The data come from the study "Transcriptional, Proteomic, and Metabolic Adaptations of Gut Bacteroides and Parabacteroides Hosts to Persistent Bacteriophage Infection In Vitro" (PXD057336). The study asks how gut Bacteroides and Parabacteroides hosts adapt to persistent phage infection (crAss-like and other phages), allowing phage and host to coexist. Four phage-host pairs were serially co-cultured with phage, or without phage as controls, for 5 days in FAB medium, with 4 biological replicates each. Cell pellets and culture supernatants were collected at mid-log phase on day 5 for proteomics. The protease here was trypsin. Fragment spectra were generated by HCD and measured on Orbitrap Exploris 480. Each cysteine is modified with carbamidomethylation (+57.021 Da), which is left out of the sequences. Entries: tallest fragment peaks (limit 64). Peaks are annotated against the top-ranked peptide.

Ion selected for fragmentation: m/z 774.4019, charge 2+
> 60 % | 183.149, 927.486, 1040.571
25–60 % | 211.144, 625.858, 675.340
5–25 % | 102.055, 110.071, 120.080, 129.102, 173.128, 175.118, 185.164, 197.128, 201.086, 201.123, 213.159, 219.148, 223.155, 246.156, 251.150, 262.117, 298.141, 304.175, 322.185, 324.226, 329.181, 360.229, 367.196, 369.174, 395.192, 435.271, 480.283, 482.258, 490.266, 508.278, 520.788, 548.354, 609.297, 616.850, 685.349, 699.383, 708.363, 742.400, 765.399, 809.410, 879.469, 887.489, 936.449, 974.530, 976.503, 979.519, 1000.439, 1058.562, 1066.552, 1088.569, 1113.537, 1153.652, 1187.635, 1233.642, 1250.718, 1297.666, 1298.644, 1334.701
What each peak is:
y1 175.118
y2 322.185
y5 609.297
y6 708.363
y7 809.410
y9 979.519
y9++ 490.266
y10 1066.552
b3 298.141
b4 369.174
b5 482.258
y2-H2O 304.175
y12-NH3 1233.642
parent-H2O++ 765.399
immonium E 102.055
immonium F 120.080
Peptide candidates:
1) (-17.03)-QSVALSGLTVAESFR (90%)
Monoisotopic mass: 1546.7991 Da | Intensity explained: 18% | Cleavages seen: 9 of 14 | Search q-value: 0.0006 | Protein: ATP synthase subunit beta (atpD, A0A414L9H7) | Species: Bacteroides intestinalis | Precursor neutral mass: 1546.789 Da